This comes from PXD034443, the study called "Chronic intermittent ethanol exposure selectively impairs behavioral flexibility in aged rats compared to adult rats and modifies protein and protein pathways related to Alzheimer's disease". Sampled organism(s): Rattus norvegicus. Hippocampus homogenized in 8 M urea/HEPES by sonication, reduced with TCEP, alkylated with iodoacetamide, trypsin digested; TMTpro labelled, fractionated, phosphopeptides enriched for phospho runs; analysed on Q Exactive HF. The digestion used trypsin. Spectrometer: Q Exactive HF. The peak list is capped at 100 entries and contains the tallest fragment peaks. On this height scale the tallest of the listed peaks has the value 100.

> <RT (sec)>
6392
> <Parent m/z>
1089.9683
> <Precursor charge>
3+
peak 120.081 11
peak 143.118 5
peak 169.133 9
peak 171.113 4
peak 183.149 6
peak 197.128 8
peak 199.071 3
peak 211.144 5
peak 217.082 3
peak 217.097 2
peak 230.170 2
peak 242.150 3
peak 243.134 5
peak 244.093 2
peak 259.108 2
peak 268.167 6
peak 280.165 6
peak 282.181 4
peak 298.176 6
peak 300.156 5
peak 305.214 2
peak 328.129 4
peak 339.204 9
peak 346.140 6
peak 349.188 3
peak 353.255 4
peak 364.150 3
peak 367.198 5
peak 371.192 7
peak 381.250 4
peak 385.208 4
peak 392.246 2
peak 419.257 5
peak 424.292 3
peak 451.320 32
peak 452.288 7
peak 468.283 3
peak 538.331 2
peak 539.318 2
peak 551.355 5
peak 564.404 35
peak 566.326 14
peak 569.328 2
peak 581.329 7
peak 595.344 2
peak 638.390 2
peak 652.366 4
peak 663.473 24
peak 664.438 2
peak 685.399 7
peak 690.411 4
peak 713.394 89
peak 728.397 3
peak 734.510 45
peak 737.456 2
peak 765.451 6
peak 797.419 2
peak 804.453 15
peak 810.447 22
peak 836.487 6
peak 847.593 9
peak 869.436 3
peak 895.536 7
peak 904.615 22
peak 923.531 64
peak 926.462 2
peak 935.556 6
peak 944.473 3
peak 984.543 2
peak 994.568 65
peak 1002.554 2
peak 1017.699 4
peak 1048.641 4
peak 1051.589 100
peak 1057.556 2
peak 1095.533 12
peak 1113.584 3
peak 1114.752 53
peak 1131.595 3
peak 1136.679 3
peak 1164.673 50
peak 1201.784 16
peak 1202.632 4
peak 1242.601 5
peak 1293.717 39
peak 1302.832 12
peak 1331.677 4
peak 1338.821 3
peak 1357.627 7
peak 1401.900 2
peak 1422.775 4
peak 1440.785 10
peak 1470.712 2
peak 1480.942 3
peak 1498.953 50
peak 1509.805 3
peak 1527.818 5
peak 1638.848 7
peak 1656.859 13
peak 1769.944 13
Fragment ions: 1051.589 [b7], 713.394 [b3], 994.568 [b6], 923.531 [b5], 1114.752 [y8], 1498.953 [y12], 1164.673 [b8], 734.510 [y4], 1293.717 [b9], 564.404 [y2], 451.320 [y1], 663.473 [y3], 904.615 [y6], 810.447 [b4], 1201.784 [y9], 566.326 [b2], 1769.944 [b13], 1656.859 [b12], 1302.832 [y10], 120.081 [imm(F)], 1440.785 [b10], 339.204 [internal PIAG], 169.133 [internal PV-CO], 847.593 [y5], 197.128 [internal PV], 895.536 [a5], 452.288 [internal PIAGL], 685.399 [a3], 581.329 [internal PIAGLE], 1638.848 [b12-H2O], 371.192 [internal AGLE], 346.140 [internal EFS-H2O], 298.176 [internal PVT], 280.165 [internal PVT-H2O], 268.167 [internal PLG], 183.149 [internal PI-CO], 1527.818 [b11], 551.355 [internal PLGIAV], 300.156 [internal GLE], 211.144 [internal PI], 243.134 [internal LE], 419.257 [b1], 143.118 [internal GL-CO], 171.113 [internal GL], 282.181 [internal PIA], 381.250 [internal PLGI], 385.208 [internal PVTS], 1017.699 [y7], 1422.775 [b10-H2O], 1509.805 [b11-H2O], 1136.679 [a8], 1480.942 [y12-H2O], 242.150 [internal IAG], 217.082 [internal SE], 364.150 [internal EFS], 199.071 [internal SE-H2O], 1401.900 [y11], 305.214 [whole tag], 538.331 [a2], 595.344 [internal PVTSPL]
Sequences that fit:
- [TMTpro]-NFFPIAGLEFSELPVTSPLGIAVIK[TMTpro]	very high
Elemental formula: C144[13C]14H249N29[15N]4O40
Mass error: +0.5 ppm
Organism: Rattus norvegicus
Order not fixed by the main ion series: none